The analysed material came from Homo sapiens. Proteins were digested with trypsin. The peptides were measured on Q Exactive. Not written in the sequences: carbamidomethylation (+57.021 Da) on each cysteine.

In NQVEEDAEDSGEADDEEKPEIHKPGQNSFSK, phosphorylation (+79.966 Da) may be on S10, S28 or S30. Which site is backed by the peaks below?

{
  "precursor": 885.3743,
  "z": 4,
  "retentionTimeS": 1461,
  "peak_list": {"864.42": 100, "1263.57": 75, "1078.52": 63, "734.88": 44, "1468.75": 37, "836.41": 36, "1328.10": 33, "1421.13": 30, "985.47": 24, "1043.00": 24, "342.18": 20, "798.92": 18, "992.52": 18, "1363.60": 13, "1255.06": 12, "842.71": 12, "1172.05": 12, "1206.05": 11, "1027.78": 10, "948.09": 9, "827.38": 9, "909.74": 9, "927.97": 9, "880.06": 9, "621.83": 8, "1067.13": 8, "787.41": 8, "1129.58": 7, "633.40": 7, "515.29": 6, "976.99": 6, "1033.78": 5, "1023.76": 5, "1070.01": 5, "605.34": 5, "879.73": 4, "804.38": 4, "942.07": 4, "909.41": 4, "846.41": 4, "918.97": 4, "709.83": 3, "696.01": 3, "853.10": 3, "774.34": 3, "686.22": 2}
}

The location is S10: NQVEEDAEDS[Phospho]GEADDEEKPEIHKPGQNSFSK. The observation of y13(2+) at 734.88, y8 at 864.42 and y19(2+) at 1078.52 is consistent with S10 and inconsistent with S28. Putting the modification on S10 matches y13(2+) at 734.88, y8 at 864.42 and y19(2+) at 1078.52; putting it on S30 does not.

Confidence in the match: 99%
Fragment annotation: 605.34 int(PEIHK), 621.83 y11(2+), 734.88 y13(2+), 798.92 y14(2+), 846.41 y8-H2O, 864.42 y8, 918.97 y16-H2O(2+), 927.97 y16(2+), 942.07 y25(3+), 985.47 y17(2+), 992.52 y9, 1043.00 y18(2+), 1070.01 y19-NH3(2+), 1078.52 y19(2+), 1129.58 y10, 1206.05 y22-H3PO4(2+), 1255.06 y22(2+), 1263.57 y23-H3PO4(2+), 1328.10 y24-H3PO4(2+), 1363.60 y25-H3PO4(2+), 1421.13 y26-H3PO4(2+), 1468.75 y13